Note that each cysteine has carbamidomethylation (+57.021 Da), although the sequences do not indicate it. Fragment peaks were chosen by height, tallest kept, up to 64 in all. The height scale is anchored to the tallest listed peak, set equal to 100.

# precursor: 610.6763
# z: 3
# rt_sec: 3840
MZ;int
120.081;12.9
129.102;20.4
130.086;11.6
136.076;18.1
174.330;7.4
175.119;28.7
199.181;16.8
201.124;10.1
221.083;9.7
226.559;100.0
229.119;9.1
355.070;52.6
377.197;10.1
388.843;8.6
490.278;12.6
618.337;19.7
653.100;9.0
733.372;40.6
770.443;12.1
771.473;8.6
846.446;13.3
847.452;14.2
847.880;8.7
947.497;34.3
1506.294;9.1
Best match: ILKAGGETLTLDQLAMR 99%
PTMs: none
Formula: C79H140N22O25S
Theoretical neutral mass: 1829.0081 Da
Precursor error: -0.5 ppm
Matched intensity: 41%
From protein: Large ribosomal subunit protein uL15/eL18 domain-containing protein (FOMPIDRAFT_1022488, S8FY46)
Residues the ladder does not order: I1-T8, A15-M16
Ion assignments: y1 = 175.12, y3 = 377.20, y4 = 490.28, y5 = 618.34, y6 = 733.37, y7 = 846.45, y8 = 947.50, b8 = 770.44, a2 = 199.18, y7 M+1 = 847.45

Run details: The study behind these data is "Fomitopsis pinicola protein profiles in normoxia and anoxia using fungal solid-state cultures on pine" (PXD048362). The sample was prepared from Fomitopsis pinicola. Protease: trypsin. Analysis was carried out on Orbitrap Exploris 480.